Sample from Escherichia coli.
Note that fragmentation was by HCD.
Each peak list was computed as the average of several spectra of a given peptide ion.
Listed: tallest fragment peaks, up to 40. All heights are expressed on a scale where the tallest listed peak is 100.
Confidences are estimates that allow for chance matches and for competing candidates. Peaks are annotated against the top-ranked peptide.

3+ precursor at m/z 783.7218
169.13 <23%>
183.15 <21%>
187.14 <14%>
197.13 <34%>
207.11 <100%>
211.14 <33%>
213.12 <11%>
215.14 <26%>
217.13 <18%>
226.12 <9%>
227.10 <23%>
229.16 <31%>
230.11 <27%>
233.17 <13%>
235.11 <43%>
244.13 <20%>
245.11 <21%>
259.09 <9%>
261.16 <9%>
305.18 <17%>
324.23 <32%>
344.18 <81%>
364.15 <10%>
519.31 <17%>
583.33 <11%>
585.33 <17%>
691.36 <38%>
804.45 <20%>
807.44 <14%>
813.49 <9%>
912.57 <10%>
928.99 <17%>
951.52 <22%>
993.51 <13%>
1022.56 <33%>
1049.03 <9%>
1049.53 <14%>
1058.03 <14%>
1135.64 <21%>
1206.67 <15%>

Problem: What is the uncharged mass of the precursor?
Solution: The neutral mass is 2348.144 Da, from (m/z − 1.00728) × 3.

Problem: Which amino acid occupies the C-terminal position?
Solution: K = lysine.

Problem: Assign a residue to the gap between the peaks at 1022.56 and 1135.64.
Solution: A residue mass of 113.08, that of leucine or isoleucine (L/I), matches the observed gap of 113.08.

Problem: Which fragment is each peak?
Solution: 187.14 internal TL-CO; 197.13 internal TL-H2O; 207.11 a2; 215.14 internal TL; 233.17 internal FI-CO; 235.11 b2; 259.09 internal EE; 261.16 internal FI; 305.18 y3; 364.15 b3; 519.31 y5; 691.36 y7; 804.45 y8; 807.44 y16^2; 928.99 y18^2; 951.52 y9; 993.51 y19^2; 1022.56 y10; 1049.03 y20-H2O^2; 1049.53 y20-H2O^2 iso1; 1058.03 y20^2; 1135.64 y11; 1206.67 y12

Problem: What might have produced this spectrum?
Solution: AYEEGWVGNHALAFIGDTLSAK
Confidence: 0.99